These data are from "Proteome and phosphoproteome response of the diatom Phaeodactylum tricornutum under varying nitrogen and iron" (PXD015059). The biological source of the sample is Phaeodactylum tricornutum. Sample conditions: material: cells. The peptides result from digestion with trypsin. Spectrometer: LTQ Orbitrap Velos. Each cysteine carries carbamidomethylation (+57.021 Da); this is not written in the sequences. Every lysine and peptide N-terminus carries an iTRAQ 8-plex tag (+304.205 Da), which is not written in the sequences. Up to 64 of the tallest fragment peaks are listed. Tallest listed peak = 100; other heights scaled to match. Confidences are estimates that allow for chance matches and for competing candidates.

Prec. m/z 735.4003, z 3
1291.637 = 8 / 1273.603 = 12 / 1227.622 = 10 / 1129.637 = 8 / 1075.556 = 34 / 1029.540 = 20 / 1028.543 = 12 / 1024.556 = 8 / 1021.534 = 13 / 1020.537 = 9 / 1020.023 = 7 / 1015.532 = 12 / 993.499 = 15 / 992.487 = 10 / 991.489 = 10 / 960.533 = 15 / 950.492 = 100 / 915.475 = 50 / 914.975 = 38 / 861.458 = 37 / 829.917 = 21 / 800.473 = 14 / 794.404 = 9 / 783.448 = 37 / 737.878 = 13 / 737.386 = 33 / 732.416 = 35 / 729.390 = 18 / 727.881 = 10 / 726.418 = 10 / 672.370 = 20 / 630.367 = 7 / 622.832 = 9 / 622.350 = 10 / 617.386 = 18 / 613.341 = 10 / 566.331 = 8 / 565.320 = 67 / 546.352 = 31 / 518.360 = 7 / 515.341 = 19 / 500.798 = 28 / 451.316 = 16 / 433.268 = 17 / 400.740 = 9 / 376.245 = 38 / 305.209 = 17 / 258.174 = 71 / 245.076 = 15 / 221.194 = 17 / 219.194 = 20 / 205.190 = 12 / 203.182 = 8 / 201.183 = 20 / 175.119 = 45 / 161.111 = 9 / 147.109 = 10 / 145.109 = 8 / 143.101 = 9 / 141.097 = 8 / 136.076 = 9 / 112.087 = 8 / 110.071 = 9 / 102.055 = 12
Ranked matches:
1. AGIADEVDESIGIDAIRR | 0.99
Modified residues: only the fixed ones | Molecular formula: C86[13C]7H158N27[15N]O33 | Calculated mass: 2203.1751 Da | Error: +1.8 ppm | Explained intensity: 65% | Bond coverage: 14 of 17 | Protein: Uncharacterized protein (PTTT1_LOCUS18313, A0A8J9T419) | Position in protein: 23-40 | Cleavage: one end was not made by the enzyme
Ions assigned: imm(E) at 102.055, imm(R-NH3) at 112.087, y1 at 175.119, internal DE at 245.076, y4++ at 258.174, b1 at 376.245, y7++ at 400.740, b2 at 433.268, y9++ at 500.798, y4 at 515.341, a3 at 518.360, b3 at 546.352, y10++ at 565.320, y5-NH3 at 613.341, b4 at 617.386, y11++ at 622.832, y5 at 630.367, y12++ at 672.370, y6-NH3 at 726.418, y13-H2O++ at 727.881, prec-H2O+++ at 729.390, b5 at 732.416, y7-NH3 at 783.448, y14++ at 794.404, y7 at 800.473, y15++ at 829.917, b6 at 861.458, y17++ at 914.975, y17++ isotope at 915.475, b7 at 960.533, b17++ at 1015.532, b8 at 1075.556, y10 at 1129.637, y11-NH3 at 1227.622, b10-H2O at 1273.603, b10 at 1291.637